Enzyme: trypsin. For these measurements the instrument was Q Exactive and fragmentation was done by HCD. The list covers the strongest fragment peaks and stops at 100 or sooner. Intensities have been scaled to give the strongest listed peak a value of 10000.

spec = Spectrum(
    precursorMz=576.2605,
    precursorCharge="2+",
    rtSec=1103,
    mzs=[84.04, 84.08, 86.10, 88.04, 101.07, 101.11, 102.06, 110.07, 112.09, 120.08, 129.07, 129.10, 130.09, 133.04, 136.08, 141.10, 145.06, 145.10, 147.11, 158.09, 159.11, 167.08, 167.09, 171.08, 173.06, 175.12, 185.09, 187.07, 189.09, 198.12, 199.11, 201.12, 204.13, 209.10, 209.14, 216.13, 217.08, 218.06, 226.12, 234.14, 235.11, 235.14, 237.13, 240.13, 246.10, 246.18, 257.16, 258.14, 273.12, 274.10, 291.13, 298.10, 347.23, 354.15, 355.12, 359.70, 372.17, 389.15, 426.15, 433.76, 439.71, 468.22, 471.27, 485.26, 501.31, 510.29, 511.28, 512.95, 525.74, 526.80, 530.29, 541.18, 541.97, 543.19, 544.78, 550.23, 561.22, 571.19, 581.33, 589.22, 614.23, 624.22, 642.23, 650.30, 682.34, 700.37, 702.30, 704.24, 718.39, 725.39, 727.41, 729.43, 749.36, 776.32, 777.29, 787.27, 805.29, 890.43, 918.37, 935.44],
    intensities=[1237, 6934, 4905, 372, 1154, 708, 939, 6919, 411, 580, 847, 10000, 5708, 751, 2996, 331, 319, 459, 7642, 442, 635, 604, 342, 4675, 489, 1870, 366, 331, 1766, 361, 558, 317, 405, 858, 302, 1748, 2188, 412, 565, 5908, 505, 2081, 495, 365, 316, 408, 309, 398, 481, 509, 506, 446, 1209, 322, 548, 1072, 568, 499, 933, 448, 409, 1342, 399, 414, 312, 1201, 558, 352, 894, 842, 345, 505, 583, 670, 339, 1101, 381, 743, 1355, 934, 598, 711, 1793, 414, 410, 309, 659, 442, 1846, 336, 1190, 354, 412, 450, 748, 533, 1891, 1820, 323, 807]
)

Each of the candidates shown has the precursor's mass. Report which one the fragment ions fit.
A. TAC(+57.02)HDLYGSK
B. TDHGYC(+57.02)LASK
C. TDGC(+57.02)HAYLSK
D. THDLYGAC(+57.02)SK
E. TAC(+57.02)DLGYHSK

Best fit: C
b and y ion matches: 5 for A, 7 for B, 17 for C, 4 for D and 4 for E.

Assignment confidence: 0.99
Ion assignments: 129.10 [y1-H2O]; 147.11 [y1]; 84.08 [immonium K-NH3]; 110.07 [immonium H]; 234.14 [y2]; 130.09 [y1-NH3]; 86.10 [immonium L/I]; 136.08 [immonium Y]; 217.08 [b2]; 805.29 [b7]; 718.39 [y6]; 642.23 [b6]; 189.09 [a2]; 216.13 [y2-H2O]; 581.33 [y5]; 468.22 [y8 2+]; 347.23 [y3]; 510.29 [y4]; 359.70 [y6 2+]; 426.15 [internal GC(+57.02)HA]; 525.74 [y9 2+]; 209.10 [internal HA]; 935.44 [y8]; 133.04 [immonium C(cam)]; 571.19 [b5]; 624.22 [b6-H2O]; 101.11 [immonium K]; 614.23 [a6]; 355.12 [internal GC(+57.02)H]; 787.27 [b7-H2O]; 274.10 [b3]; 235.11 [internal AY]; 173.06 [internal DG]; 298.10 [internal C(+57.02)H]; 218.06 [internal GC(+57.02)]; 439.71 [y7 2+]; 88.04 [immonium D]; 918.37 [b8]; 145.06 [internal DG-CO]; 201.12 [internal LS]; 700.37 [y6-H2O]